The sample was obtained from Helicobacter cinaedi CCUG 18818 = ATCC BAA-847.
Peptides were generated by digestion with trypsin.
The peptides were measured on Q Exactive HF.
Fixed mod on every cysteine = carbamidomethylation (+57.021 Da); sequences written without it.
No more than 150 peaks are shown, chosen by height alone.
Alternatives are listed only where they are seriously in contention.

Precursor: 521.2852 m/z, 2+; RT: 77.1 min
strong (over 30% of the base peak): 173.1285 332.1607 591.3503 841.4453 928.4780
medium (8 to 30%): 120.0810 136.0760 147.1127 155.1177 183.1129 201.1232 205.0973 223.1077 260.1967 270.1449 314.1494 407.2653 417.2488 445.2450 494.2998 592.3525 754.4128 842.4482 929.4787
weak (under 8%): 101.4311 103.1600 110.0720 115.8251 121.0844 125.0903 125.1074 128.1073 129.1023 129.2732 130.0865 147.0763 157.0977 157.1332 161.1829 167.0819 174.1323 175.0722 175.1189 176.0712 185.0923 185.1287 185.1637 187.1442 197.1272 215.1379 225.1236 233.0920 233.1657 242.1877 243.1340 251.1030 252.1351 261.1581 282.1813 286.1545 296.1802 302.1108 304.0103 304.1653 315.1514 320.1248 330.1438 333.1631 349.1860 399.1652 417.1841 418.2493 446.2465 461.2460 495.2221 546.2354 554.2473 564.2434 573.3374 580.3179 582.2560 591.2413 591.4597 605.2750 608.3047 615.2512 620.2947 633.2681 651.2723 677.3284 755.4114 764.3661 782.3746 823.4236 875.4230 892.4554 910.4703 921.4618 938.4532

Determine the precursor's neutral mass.
Take the m/z, subtract 1.00728, multiply what remains by 2, and you get 1040.556 Da.

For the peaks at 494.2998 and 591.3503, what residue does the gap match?
Observed 97.0505, residue mass 97.0528, matched to proline (P).

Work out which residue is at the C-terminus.
Lysine, i.e. K.

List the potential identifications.
LSSYPSFIK
Estimated confidence: firm, 99%
Other candidates: none close

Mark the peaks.
120.08 [immonium F] | 121.08 [immonium F+i] | 129.10 [y1-H2O] | 130.09 [y1-NH3] | 136.08 [immonium Y] | 147.08 [internal-SS-CO] | 147.11 [y1] | 157.10 [internal-PS-CO] | 167.08 [internal-PS-H2O] | 173.13 [a2] | 174.13 [a2+i] | 175.07 [internal-SS] | 183.11 [b2-H2O] | 185.09 [internal-PS] | 201.12 [b2] | 223.11 [internal-SY-CO] | 233.09 [internal-SY-H2O] | 233.17 [internal-FI-CO] | 242.19 [y2-H2O] | 251.10 [internal-SY] | 260.20 [y2] | 261.16 [internal-FI] | 270.14 [b3-H2O] | 296.18 [y5^2] | 314.15 [internal-PSF-H2O] | 315.15 [internal-PSF-H2O+i] | 332.16 [internal-PSF] | 333.16 [internal-PSF+i] | 407.27 [y3] | 445.25 [internal-PSFI] | 446.25 [internal-PSFI+i] | 494.30 [y4] | 495.22 [internal-YPSF] | 573.34 [y5-H2O] | 591.35 [y5] | 592.35 [y5+i] | 754.41 [y6] | 755.41 [y6+i] | 764.37 [b7-H2O] | 782.37 [b7] | 841.45 [y7] | 842.45 [y7+i] | 910.47 [y8-H2O] | 928.48 [y8] | 929.48 [y8+i]